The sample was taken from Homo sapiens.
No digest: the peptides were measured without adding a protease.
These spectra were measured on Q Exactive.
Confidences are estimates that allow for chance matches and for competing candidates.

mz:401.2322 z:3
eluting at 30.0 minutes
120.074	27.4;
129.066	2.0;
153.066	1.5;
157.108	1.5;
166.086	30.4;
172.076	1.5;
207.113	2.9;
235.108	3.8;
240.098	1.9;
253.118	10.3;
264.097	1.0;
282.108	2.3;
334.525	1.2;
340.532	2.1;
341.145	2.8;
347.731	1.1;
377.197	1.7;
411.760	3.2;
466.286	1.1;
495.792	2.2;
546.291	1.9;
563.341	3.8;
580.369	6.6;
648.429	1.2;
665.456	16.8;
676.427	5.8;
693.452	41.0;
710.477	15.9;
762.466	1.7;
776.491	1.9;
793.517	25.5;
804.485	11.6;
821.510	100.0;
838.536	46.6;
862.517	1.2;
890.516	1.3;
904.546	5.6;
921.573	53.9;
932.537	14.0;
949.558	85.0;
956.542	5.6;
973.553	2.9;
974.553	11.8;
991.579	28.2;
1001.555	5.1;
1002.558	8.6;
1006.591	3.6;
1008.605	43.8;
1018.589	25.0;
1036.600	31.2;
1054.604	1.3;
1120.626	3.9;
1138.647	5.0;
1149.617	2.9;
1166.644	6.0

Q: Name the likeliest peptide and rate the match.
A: RPRVALQQSF
Confidence: confident, 99%
Not ruled out: n/a

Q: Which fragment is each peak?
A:
* 821.510 = b7
* 1008.605 = a9
* 693.452 = b6
* 1036.600 = b9
* 166.086 = y1
* 793.517 = a7
* 1018.589 = b9-H2O
* 665.456 = a6
* 932.537 = b8-NH3
* 804.485 = b7-NH3
* 253.118 = y2
* 580.369 = b5
* 676.427 = b6-NH3
* 235.108 = y2-H2O
* 563.341 = b5-NH3
* 466.286 = b8-H2O^2+

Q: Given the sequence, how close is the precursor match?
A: m/z (calc) = 401.2315; error = +1.7 ppm.

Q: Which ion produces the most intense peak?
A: m/z 821.510, ion b7, the first 7 residues (RPRVALQ), charge 1+.

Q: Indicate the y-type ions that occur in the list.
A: y1 and y2.